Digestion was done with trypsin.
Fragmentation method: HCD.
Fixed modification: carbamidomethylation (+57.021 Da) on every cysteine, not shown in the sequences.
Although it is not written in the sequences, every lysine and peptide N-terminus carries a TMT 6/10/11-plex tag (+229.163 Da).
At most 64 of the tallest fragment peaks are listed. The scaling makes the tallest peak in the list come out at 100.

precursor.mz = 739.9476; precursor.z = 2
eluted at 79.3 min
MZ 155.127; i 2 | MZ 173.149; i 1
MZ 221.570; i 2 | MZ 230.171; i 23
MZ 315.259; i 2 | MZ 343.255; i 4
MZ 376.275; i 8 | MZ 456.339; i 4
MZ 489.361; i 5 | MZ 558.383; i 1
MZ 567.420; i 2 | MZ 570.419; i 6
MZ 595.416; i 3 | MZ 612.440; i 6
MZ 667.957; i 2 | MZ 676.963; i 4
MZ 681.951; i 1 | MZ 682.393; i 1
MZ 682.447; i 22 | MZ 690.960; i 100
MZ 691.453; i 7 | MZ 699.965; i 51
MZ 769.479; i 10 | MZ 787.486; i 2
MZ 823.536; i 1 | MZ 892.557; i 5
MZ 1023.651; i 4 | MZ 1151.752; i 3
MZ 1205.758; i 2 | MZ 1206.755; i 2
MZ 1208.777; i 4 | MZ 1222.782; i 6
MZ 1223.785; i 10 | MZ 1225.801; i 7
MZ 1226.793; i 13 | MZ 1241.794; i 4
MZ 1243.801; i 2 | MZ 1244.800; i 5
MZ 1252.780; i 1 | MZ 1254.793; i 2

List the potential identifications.
LLRPNS[Phospho]LK, confident

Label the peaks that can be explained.
690.960 is parent-H3PO4^2+, 230.171 is whole tag, 769.479 is y5-H3PO4, 376.275 is y1, 612.440 is b3, 489.361 is y2, 892.557 is b6-H3PO4, 456.339 is b2, 343.255 is b1, 595.416 is b3-NH3, 315.259 is a1, 558.383 is y3-H3PO4, 823.536 is b5